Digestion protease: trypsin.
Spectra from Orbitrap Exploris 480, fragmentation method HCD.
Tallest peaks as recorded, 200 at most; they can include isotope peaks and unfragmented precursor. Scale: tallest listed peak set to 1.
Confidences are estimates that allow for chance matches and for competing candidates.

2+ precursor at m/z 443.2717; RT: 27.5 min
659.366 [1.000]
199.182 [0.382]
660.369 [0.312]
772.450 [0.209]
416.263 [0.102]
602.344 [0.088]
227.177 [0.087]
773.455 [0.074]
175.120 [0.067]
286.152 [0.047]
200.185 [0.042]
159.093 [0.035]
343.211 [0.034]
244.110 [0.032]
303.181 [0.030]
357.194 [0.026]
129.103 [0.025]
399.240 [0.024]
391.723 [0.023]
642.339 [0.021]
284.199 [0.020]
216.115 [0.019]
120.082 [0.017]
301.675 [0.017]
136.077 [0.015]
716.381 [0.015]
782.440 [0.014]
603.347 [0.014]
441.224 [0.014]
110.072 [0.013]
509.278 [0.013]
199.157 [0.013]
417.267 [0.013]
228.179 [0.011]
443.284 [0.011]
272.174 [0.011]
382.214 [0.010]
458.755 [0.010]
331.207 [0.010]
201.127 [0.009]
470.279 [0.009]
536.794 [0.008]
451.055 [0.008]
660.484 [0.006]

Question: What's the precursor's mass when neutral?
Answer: From (m/z − 1.00728) × 2 we get 884.529 Da.

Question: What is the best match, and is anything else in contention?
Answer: {"LLGWIQR": "99%"}

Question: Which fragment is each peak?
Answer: y5 = 659.366, a2 = 199.182, y5 M+1 = 660.369, y6 = 772.450, y3 = 416.263, y4 = 602.344, b2 = 227.177, y6 M+1 = 773.455, y1 = 175.120, y2-NH3 = 286.152, a2 M+1 = 200.185, imm. W = 159.093, int GW = 244.110, y2 = 303.181, int LGW = 357.194, y3-NH3 = 399.240, y5-NH3 = 642.339, b3 = 284.199, int GW-CO = 216.115, y4 2+ = 301.675, y4 M+1 = 603.347, y3 M+1 = 417.267, b2 M+1 = 228.179, b4 = 470.279

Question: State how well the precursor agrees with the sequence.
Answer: Computed m/z 443.2689, giving +6.3 ppm error.

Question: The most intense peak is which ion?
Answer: The m/z 659.366 peak is y5, meaning the last 5 residues (GWIQR), charge 1+.

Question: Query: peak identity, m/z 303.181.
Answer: The peak at m/z 303.181 is y2: the last 2 residues (QR), charge 1+.

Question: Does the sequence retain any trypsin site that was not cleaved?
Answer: There are none.